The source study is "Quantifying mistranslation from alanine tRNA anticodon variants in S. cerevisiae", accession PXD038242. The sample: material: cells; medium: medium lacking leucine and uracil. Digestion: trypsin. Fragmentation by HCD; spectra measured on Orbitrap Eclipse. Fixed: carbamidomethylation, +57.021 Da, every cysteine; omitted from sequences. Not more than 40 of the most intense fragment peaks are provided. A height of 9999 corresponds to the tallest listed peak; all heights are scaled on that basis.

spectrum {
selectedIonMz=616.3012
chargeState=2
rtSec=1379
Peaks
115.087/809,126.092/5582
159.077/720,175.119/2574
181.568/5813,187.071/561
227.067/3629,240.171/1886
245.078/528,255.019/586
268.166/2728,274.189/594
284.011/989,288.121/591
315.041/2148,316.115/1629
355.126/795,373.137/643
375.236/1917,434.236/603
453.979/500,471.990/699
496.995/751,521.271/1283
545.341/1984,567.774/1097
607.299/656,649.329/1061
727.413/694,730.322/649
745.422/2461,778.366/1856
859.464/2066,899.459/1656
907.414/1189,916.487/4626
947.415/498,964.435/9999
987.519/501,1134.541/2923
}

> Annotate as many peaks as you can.
ion	m/z
y1 +R	175.12
y4 +ATS	434.24
y5 +S	521.27
y6 +Q	649.33
y7 +E	778.37
y8 +E	907.41
y9 +G	964.44
y10 +K[Acetyl]	1134.54
y10(2+)	567.77
b2 +PK[Acetyl]	268.17
y9-NH3	947.42
a2	240.17
precursor-H2O(2+)	607.30
internal-GEE	316.12
imm(K(ac)-NH3)	126.09

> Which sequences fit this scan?
PK[Acetyl]GEEQSATSR, high

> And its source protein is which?
Conserved oligomeric Golgi complex subunit 4 (COG4, Q06096), residues 543 to 553.

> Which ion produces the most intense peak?
The ion observed at m/z 964.435 is y9. It represents the last 9 residues (GEEQSATSR), charge 1+.

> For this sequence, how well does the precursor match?
Calculated m/z 616.2993 implies an error of +3.1 ppm.